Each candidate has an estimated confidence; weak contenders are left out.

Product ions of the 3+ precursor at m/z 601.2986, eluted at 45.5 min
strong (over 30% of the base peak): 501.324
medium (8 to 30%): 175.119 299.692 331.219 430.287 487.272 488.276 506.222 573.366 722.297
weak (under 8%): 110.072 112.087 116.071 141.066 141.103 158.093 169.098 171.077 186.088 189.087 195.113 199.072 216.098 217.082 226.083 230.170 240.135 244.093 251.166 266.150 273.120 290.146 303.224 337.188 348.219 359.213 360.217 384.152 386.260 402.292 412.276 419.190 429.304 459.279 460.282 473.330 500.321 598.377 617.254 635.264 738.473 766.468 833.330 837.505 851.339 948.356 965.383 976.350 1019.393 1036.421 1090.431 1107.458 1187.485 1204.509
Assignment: (+229.16)-TVAPPAANESESEDR
Conf.: firm
Mods: a TMT 6/10/11-plex tag on the N-terminus | Formula: C71[13C]4H121N20[15N]O30 | Share of listed intensity explained: 76% | Cleavages seen: 14 of 14 | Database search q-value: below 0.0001 | Protein match: Acinus, isoform A (Acn, Q9VJ12) | Order not shown by the fragments: none
Matched peaks: {"b(3)": 501.324, "b(2)": 430.287, "y(1)": 175.119, "y(6)": 722.297, "y(4)": 506.222, "b(1)": 331.219, "b(6)": 766.468, "y(8)": 965.383, "y(2)": 290.146, "tag ion": 230.170, "a(3)": 473.330, "y(5)": 635.264, "y(7)": 851.339, "y(1)-NH3": 158.093, "y(9)": 1036.421, "int(APP)": 266.150, "a(2)": 402.292, "b(4)": 598.377, "int(ES)": 217.082, "a(6)": 738.473, "y(11)": 1204.509, "y(10)": 1107.458, "y(9)-NH3": 1019.393, "y(2)-NH3": 273.120, "y(8)-NH3": 948.356, "y(7)-H2O": 833.330, "int(ES-H2O)": 199.072, "b(7)": 837.505, "int(AP)": 169.098, "y(5)-H2O": 617.254, "y(11)-NH3": 1187.485, "int(AN)": 186.088, "y(10)-NH3": 1090.431, "int(NE-CO)": 216.098, "int(NE-H2O)": 226.083, "int(NE)": 244.093, "int(PAA)": 240.135, "int(APPA)": 337.188, "int(ES-CO)": 189.087, "y(3)": 419.190, "b(2)-H2O": 412.276, "int(PP)": 195.113, "int(AP-CO)": 141.103, "a(1)": 303.224, "immonium R-NH3": 112.087}

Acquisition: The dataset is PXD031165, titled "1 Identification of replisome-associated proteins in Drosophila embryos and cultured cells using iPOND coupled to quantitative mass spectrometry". Organism: Drosophila melanogaster. Proteolysis was carried out with trypsin. Fragmentation type: HCD.